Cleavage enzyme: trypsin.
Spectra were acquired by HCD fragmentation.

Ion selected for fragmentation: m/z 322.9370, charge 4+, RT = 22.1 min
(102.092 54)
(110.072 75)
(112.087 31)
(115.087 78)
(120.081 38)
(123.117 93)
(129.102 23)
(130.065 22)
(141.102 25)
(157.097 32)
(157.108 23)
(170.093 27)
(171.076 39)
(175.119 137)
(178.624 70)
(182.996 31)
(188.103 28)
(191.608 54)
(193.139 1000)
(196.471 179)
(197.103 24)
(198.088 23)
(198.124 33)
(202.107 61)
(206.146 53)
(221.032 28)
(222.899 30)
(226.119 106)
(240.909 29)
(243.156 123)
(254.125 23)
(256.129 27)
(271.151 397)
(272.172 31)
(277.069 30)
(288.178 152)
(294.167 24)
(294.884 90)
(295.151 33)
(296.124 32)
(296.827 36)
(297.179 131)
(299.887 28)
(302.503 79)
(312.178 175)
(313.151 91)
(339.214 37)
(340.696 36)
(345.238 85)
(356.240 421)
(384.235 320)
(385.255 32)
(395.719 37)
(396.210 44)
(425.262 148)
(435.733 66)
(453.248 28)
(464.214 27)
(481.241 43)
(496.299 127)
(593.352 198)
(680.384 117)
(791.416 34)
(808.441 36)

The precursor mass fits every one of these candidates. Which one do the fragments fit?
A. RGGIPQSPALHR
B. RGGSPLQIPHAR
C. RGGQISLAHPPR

RGGIPQSPALHR, listed as A. b and y ion matches: 13 for A, 4 for B and 3 for C.

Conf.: 0.99
Fragment matches: 356.240 [a4] | 271.151 [b3] | 384.235 [b4] | 593.352 [y5] | 312.178 [y2] | 425.262 [y3] | 175.119 [y1] | 297.179 [y5 2+] | 496.299 [y4] | 243.156 [a3] | 680.384 [y6] | 226.119 [int(PQ)] | 313.151 [int(PQS)] | 302.503 [y8 3+] | 110.072 [Imm-H] | 396.210 [y7-NH3 2+] | 481.241 [int(PQSPA)] | 395.719 [y7-H2O 2+] | 340.696 [y6 2+] | 808.441 [y7] | 791.416 [y7-NH3] | 295.151 [y2-NH3] | 198.124 [int(PQ-CO)] | 112.087 [Imm-R-NH3] | 453.248 [y8 2+] | 256.129 [int(SPA)] | 294.167 [y2-H2O] | 197.103 [b2-NH3] | 254.125 [b3-NH3] | 157.108 [y1-H2O]